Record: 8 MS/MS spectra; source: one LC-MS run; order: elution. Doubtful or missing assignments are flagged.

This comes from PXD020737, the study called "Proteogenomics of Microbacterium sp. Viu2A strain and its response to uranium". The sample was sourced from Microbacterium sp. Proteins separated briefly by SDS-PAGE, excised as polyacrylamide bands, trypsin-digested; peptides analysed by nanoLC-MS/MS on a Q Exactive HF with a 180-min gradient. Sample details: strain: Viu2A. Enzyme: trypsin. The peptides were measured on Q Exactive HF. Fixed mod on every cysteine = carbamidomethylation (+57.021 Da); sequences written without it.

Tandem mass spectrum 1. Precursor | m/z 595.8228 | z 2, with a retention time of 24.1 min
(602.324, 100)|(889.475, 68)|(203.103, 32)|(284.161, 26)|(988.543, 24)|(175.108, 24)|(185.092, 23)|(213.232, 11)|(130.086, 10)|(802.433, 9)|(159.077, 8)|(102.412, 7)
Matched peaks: {"y5": 602.324, "y8 +STV": 889.475, "y9 +V": 988.543, "b2 +TT": 203.103, "b2-H2O": 185.092, "b3-H2O": 284.161, "a2": 175.108}
Putative IDs:
- TTVSTVPTTQR - strong, 90%
Mods: none; Precursor error: +0.7 ppm; Backbone bonds with an ion: 3 of 10; Stretches of unproven order: S4-V6, P7-R11

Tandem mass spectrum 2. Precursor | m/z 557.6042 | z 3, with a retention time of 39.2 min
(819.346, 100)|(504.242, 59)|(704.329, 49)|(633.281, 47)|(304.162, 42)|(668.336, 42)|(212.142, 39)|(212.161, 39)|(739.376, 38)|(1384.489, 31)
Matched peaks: {"y2 +ER": 304.162, "y4 +AE": 504.242, "y5 +E": 633.281, "y6 +A": 704.329, "y7 +D": 819.346, "b7": 668.336, "b8 +A": 739.376}
Putative IDs:
- AHLTSTGALDAEAEER - strong, 90%
Mods: none; Precursor error: +0.0 ppm; Backbone bonds with an ion: 7 of 15; Stretches of unproven order: A1-G7, A13-E14, E15-R16

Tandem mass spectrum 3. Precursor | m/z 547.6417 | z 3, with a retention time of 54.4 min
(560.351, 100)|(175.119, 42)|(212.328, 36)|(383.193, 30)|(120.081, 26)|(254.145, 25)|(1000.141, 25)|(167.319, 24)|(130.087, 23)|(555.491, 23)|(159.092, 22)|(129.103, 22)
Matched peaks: {"y1 +R": 175.119, "y5": 560.351, "b4": 383.193, "a3": 254.145}
Putative IDs:
- [Gln->pyro-Glu]-QAVTNVDRTIASVKR - weak, 60%
- none of these - weak, 40%

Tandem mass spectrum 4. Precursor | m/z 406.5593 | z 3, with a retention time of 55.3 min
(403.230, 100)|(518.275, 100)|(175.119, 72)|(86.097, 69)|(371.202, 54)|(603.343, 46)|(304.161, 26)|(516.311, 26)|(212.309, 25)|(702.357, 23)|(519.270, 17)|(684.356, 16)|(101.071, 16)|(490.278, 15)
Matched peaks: {"y1 +R": 175.119, "y2 +E": 304.161, "y3 +V": 403.230, "y4 +L": 516.311, "y5 +S": 603.343, "b3 +VRD": 371.202, "b4 +F": 518.275, "b6 +PS": 702.357, "a4": 490.278, "imm L/I": 86.097}
Putative IDs:
- VRDFPSLVER - very strong, 99%
Mods: none; Precursor error: -0.3 ppm; Backbone bonds with an ion: 7 of 9; Stretches of unproven order: V1-D3

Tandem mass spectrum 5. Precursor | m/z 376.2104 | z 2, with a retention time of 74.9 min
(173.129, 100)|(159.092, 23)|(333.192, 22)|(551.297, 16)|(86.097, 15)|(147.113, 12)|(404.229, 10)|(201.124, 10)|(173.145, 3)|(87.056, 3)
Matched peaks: {"y3 +ASR": 333.192, "y4 +A": 404.229, "y5 +F": 551.297, "b2 +LS": 201.124, "a2": 173.129, "imm L/I": 86.097}
Putative IDs:
- LSFAASR - weak, 50%
- none of these - weak, 50%

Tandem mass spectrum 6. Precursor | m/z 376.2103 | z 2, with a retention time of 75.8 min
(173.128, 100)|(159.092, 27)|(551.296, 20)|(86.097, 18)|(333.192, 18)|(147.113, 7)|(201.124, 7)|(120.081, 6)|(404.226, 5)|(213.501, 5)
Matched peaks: {"y3 +ASR": 333.192, "y4 +A": 404.226, "y5 +F": 551.296, "b2 +LS": 201.124, "a2": 173.128, "imm L/I": 86.097, "imm F": 120.081}
Putative IDs:
- LSFAASR - weak, 55%
- none of these - weak, 45%

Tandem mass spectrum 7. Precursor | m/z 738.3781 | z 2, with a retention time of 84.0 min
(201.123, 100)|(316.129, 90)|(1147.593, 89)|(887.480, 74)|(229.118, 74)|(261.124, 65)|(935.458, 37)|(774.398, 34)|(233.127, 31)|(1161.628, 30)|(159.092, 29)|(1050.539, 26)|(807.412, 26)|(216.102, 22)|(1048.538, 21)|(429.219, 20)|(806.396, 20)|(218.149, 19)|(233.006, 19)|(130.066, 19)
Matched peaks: none
Putative IDs: no peptide assigned

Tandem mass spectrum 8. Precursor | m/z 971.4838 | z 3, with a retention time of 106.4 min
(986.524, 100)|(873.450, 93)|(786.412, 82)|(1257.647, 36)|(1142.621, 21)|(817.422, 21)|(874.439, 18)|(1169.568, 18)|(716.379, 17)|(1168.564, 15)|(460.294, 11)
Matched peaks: {"y4": 460.294, "y7 +PND": 786.412, "y8 +S": 873.450, "y9 +L": 986.524, "y11 +GV": 1142.621, "y12 +D": 1257.647, "b6": 716.379, "b7 +T": 817.422, "b10 +STY": 1168.564, "b22²⁺": 1169.568}
Putative IDs:
- RMDSILTSTYGSETLDGVLSPNDTLAR - strong, 90%
Mods: none; Precursor error: +2.1 ppm; Backbone bonds with an ion: 10 of 26; Stretches of unproven order: R1-L6, S8-Y10, G11-L15, G17-V18, P21-N22, T24-R27